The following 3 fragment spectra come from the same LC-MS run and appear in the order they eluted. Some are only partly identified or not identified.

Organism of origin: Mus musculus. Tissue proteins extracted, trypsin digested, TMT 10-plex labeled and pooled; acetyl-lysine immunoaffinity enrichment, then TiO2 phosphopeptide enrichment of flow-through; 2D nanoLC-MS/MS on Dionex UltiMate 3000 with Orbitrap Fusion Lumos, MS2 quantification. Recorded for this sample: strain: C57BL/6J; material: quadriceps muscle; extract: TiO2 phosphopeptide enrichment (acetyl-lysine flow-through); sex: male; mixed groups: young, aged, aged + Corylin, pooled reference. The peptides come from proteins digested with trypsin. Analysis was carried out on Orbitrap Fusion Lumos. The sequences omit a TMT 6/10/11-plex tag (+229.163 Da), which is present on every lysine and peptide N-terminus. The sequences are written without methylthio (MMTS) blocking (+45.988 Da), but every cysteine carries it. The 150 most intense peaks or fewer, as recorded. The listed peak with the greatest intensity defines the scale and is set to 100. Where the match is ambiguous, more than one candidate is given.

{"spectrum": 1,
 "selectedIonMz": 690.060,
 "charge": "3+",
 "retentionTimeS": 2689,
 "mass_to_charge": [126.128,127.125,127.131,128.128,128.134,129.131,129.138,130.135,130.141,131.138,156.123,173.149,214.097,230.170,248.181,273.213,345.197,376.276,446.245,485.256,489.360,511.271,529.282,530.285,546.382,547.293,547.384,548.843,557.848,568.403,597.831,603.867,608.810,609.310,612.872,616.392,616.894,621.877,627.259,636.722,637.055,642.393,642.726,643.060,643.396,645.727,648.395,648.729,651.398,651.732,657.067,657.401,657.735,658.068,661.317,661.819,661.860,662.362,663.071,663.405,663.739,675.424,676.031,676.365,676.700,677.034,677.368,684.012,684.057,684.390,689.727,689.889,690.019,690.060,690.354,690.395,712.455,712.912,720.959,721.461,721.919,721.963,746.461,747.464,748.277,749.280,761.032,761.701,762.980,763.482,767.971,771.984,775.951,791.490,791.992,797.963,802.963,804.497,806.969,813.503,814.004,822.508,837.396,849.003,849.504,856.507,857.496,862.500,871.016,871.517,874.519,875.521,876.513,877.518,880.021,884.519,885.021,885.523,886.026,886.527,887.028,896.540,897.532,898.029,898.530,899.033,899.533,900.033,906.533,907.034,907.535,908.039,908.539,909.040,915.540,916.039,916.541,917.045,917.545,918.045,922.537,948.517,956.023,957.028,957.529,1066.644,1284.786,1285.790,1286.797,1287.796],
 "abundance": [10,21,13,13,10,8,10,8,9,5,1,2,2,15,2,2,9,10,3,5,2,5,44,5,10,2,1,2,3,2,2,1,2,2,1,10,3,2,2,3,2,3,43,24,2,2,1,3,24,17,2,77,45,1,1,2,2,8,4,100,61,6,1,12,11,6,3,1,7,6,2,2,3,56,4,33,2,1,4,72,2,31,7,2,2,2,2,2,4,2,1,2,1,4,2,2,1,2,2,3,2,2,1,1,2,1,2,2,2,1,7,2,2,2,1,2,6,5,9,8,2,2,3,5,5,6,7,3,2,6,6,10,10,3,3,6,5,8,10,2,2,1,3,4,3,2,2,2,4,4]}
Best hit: DTT[Phospho]PIKQAEGIK
Assignment confidence: 99%
Molecular formula: C80[13C]12H158N18[15N]3O29P
Matched intensity: 51%
Fragment assignments: 126.128: reporter ion, 127.125: reporter ion, 127.131: reporter ion, 128.128: reporter ion, 128.134: reporter ion, 129.131: reporter ion, 129.138: reporter ion, 130.135: reporter ion, 130.141: reporter ion, 131.138: reporter ion, 230.170: tag ion, 345.197: b1, 376.276: y1, 446.245: b2, 489.360: y2, 529.282: b3-H3PO4, 530.285: b3-H3PO4 iso1, 546.382: y3, 547.384: y3 iso1, 548.843: b6-H3PO4++, 568.403: int PIK, 597.831: b6++, 612.872: b7-H3PO4++, 616.392: y7++, 616.894: y7++ iso1, 627.259: b3, 648.395: b8-H3PO4++, 657.401: p-H3PO4+++, 657.735: p-H3PO4+++ iso1, 658.068: p-H3PO4+++ iso2, 661.860: b7++, 675.424: y4, 684.057: p-H2O+++, 684.390: p-H2O+++ iso1, 690.060: p+++, 690.395: p+++ iso1, 712.455: y9-H2O++, 712.912: b9-H3PO4++, 721.461: y9++, 721.963: y9++ iso1, 746.461: y5, 747.464: y5 iso1, 762.980: y10-H3PO4++, 763.482: y10-H3PO4++ iso1, 797.963: b11-H3PO4++, 802.963: y10-H2O++, 813.503: y11-H3PO4++, 814.004: y11-H3PO4++ iso1, 837.396: b5, 856.507: y6-H2O, 857.496: y6-NH3, 874.519: y6, 875.521: y6 iso1, 896.540: int PIKQAE

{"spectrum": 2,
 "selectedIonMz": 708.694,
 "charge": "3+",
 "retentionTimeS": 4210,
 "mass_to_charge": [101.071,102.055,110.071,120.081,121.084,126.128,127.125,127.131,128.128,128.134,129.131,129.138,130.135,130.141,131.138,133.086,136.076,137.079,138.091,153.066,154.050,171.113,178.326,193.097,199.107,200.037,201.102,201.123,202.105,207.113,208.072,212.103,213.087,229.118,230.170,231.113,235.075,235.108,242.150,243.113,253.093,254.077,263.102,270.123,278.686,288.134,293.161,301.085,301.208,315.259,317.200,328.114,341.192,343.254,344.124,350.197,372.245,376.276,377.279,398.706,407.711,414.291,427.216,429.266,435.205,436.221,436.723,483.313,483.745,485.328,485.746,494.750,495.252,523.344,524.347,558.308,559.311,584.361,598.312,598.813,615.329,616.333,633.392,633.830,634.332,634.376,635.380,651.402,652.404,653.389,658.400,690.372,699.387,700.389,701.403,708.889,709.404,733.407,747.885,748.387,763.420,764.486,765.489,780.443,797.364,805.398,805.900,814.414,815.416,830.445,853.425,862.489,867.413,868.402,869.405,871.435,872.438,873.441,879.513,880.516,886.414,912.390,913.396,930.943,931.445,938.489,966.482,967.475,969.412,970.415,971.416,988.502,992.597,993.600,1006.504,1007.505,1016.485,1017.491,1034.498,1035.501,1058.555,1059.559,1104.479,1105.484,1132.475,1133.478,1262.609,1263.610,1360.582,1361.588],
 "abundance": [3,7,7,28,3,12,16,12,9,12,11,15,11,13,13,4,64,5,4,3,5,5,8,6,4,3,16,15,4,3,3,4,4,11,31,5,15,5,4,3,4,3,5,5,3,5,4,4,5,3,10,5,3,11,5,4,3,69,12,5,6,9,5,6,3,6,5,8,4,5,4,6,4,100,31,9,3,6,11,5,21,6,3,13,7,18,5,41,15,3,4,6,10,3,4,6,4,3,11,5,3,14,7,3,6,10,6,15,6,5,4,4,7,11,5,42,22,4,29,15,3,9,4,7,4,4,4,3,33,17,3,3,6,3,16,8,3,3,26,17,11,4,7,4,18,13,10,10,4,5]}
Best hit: LAS[Phospho]TDDGYIDLQFK
Assignment confidence: 85%
Runners-up: LAST[Phospho]DDGYIDLQFK, probability 10%
Localization is not certain.
Molecular formula: C87[13C]8H149N18[15N]2O32P
Matched intensity: 67%
Fragment assignments (best match): 101.071: imm Q, 120.081: imm F, 121.084: imm F iso1, 126.128: reporter ion, 127.125: reporter ion, 127.131: reporter ion, 128.128: reporter ion, 128.134: reporter ion, 129.131: reporter ion, 129.138: reporter ion, 130.135: reporter ion, 130.141: reporter ion, 131.138: reporter ion, 136.076: imm Y, 137.079: imm Y iso1, 201.123: int ID-CO, 229.118: int ID, 230.170: tag ion, 242.150: int LQ, 315.259: a1, 343.254: b1, 376.276: y1, 377.279: y1 iso1, 414.291: b2, 483.313: b3-H3PO4, 523.344: y2, 524.347: y2 iso1, 584.361: b4-H3PO4, 633.392: y3-H2O, 634.376: y3-NH3, 635.380: y3-NH3 iso1, 651.402: y3, 652.404: y3 iso1, 699.387: b5-H3PO4, 700.389: b5-H3PO4 iso1, 764.486: y4, 765.489: y4 iso1, 797.364: b5, 814.414: b6-H3PO4, 815.416: b6-H3PO4 iso1, 862.489: y5-NH3, 871.435: b7-H3PO4, 872.438: b7-H3PO4 iso1, 873.441: b7-H3PO4 iso2, 879.513: y5, 880.516: y5 iso1, 912.390: b6, 913.396: b6 iso1, 969.412: b7, 970.415: b7 iso1, 971.416: b7 iso2, 992.597: y6, 993.600: y6 iso1, 1034.498: b8-H3PO4, 1035.501: b8-H3PO4 iso1, 1104.479: a8, 1105.484: a8 iso1, 1132.475: b8, 1133.478: b8 iso1, 1262.609: b10-H3PO4, 1263.610: b10-H3PO4 iso1, 1360.582: b10, 1361.588: b10 iso1

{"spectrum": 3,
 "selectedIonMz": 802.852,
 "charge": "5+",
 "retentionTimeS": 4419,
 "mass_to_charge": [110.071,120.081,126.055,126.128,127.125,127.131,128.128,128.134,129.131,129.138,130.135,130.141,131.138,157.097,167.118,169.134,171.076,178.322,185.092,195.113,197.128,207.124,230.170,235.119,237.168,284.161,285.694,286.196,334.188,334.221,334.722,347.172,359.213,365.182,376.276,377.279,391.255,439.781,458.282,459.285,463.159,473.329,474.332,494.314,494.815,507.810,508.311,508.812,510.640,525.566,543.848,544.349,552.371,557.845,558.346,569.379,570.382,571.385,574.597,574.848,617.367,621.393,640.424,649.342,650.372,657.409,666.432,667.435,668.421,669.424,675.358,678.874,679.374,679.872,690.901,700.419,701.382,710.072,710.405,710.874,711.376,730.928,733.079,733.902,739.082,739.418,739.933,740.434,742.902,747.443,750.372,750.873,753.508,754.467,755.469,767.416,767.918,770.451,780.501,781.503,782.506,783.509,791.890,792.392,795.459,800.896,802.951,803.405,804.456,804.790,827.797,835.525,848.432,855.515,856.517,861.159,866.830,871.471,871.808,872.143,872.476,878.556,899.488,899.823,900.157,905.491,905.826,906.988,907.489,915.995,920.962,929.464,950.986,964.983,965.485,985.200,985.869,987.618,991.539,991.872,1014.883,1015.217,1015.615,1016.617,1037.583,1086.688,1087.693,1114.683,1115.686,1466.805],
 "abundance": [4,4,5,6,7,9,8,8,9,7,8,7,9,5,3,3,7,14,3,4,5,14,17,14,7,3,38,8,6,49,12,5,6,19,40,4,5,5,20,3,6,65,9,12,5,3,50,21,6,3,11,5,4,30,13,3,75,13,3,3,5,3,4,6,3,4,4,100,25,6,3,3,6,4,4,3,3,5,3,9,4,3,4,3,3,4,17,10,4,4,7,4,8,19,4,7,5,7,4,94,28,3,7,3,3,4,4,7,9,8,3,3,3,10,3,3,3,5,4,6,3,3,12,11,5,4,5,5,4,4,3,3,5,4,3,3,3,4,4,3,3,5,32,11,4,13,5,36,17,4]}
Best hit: EVPLLPHVPPTS[Phospho]PPKSPVSDTLSGALTSPPPK
Assignment confidence: 80%
Runners-up: EVPLLPHVPPT[Phospho]SPPKSPVSDTLSGALTSPPPK, probability 10%
Localization is not certain.
Fragment assignments (best match): 110.071: imm H, 126.128: reporter ion, 127.125: reporter ion, 127.131: reporter ion, 128.128: reporter ion, 128.134: reporter ion, 129.131: reporter ion, 129.138: reporter ion, 130.135: reporter ion, 130.141: reporter ion, 131.138: reporter ion, 157.097: int SP-CO, 167.118: int PP-CO, 169.134: int VP-CO, 185.092: int SP, 195.113: int PP, 197.128: int VP, 207.124: int PH-CO, 230.170: tag ion, 235.119: int PH, 237.168: y2++, 284.161: int SPV, 285.694: y3++, 286.196: y3++ iso1, 334.188: int PHV, 334.221: y4++, 334.722: y4++ iso1, 359.213: b1, 376.276: y1, 377.279: y1 iso1, 458.282: b2, 459.285: b2 iso1, 463.159: int PPTS[Phospho], 473.329: y2, 474.332: y2 iso1, 508.311: b7++, 508.812: b7++ iso1, 552.371: y3-H2O, 557.845: b8++, 558.346: b8++ iso1, 570.382: y3, 571.385: y3 iso1, 640.424: a4, 657.409: int PLLPHV, 667.435: y4, 668.421: b4, 669.424: b4 iso1, 690.901: y12-NH3++, 710.072: b15+++, 710.405: b15+++ iso1, 739.082: b16+++, 739.418: b16+++ iso1, 739.933: b12-H3PO4++, 740.434: b12-H3PO4++ iso1, 747.443: y18+++, 753.508: a5, 754.467: y5, 755.469: y5 iso1, 781.503: b5, 782.506: b5 iso1, 783.509: b5 iso2, 804.456: b18+++, 804.790: b18+++ iso1, 835.525: int PPKSPV, 855.515: y6, 856.517: y6 iso1, 878.556: b6, 905.491: b21+++, 905.826: b21+++ iso1, 987.618: a7, 1014.883: b25+++, 1015.217: b25+++ iso1, 1015.615: b7, 1016.617: b7 iso1, 1086.688: a8, 1087.693: a8 iso1, 1114.683: b8, 1115.686: b8 iso1